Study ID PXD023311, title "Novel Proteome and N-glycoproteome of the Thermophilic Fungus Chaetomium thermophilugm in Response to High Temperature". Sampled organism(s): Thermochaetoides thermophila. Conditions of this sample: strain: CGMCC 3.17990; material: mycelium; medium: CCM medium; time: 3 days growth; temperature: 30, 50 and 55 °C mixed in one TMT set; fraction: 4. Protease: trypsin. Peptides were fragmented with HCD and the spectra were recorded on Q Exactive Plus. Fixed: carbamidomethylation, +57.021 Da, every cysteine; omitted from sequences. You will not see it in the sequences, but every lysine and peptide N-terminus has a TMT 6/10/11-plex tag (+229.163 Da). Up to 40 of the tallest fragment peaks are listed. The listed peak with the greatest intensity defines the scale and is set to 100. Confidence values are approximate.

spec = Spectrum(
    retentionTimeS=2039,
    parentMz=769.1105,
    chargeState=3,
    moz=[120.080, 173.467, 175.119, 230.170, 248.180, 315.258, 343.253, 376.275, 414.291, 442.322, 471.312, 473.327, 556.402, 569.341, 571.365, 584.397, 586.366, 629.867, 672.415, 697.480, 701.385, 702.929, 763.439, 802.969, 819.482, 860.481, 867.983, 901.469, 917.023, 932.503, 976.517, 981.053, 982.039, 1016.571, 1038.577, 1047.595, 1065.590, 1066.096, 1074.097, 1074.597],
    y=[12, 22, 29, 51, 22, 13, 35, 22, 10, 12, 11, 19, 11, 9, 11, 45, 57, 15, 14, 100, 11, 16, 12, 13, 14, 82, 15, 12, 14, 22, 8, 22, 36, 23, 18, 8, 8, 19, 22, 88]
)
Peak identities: imm(F) = 120.080, y1 = 175.119, whole tag = 230.170, a1 = 315.258, b1 = 343.253, b2 = 442.322, y5-NH3 = 569.341, b3 = 571.365, y5 = 586.366, y9²⁺ = 629.867, b4 = 672.415, b8²⁺ = 702.929, precursor-NH3³⁺ = 763.439, b10²⁺ = 802.969, b5 = 819.482, b11²⁺ = 860.481, y13²⁺ = 867.983, y8 = 901.469, b12²⁺ = 917.023, y14²⁺ = 932.503, b13²⁺ = 981.053, y15²⁺ = 982.039, b14²⁺ = 1016.571, b7 = 1047.595, b15²⁺ = 1066.096
Best candidate: LVETFVEKAEDLQAVR
ID confidence: confident, 99%
Alternatives: none found
PTMs: only the fixed ones; Elemental formula: C98[13C]8H175N23[15N]2O31; Calculated mass: 2304.3095 Da; Error: +0.1 ppm; Bonds covered: 13 of 15; From protein: Exportin-1 C-terminal domain-containing protein (CTHT_0002400, G0RZB7); Protein positions: 721-736; Species: Chaetomium thermophilum